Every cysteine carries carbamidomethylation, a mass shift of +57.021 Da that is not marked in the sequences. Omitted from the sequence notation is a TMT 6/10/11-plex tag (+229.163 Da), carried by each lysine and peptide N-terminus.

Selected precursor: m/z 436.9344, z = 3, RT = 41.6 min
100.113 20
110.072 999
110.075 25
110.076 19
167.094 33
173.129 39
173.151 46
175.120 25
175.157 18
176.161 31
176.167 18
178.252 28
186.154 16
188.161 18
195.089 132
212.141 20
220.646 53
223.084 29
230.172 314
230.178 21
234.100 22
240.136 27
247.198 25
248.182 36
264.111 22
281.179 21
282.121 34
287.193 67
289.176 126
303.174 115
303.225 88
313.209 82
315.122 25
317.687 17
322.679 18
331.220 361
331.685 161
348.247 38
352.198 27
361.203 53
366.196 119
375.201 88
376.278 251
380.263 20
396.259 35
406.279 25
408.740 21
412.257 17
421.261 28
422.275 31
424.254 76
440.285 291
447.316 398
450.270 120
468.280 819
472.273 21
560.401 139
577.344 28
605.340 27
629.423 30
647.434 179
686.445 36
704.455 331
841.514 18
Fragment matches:
mz,ion
376.278,y1
447.316,y2
560.401,y3
647.434,y4
704.455,y5
841.514,y6
421.261,y6++
281.179,y6+++
331.220,b1
468.280,b2
605.340,b3
303.174,b3++
331.685,b4++
375.201,b5++
629.423,y4-H2O
686.445,y5-H2O
412.257,y6-H2O++
450.270,b2-H2O
322.679,b4-H2O++
366.196,b5-H2O++
303.225,a1
440.285,a2
577.344,a3
167.094,int. HG-CO
195.089,int. HG
264.111,int. HGS-H2O
282.121,int. HGS
110.072,immonium H
230.172,whole tag
Candidate: THHGSLAK (confidence 99%)
Error: +7.5 ppm
Bonds covered: 7 of 7
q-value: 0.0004
From protein: DEAD/H associated domain protein (Dhaf_1574, B8FP99)
Location: 300-307
Species: Desulfitobacterium hafniense
Observed mass: 1307.781 Da

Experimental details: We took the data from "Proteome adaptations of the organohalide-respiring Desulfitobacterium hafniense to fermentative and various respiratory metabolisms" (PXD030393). The material is from Desulfitobacterium hafniense DCB-2. enzyme=trypsin. Fragmentation by HCD; spectra measured on Orbitrap Fusion Lumos.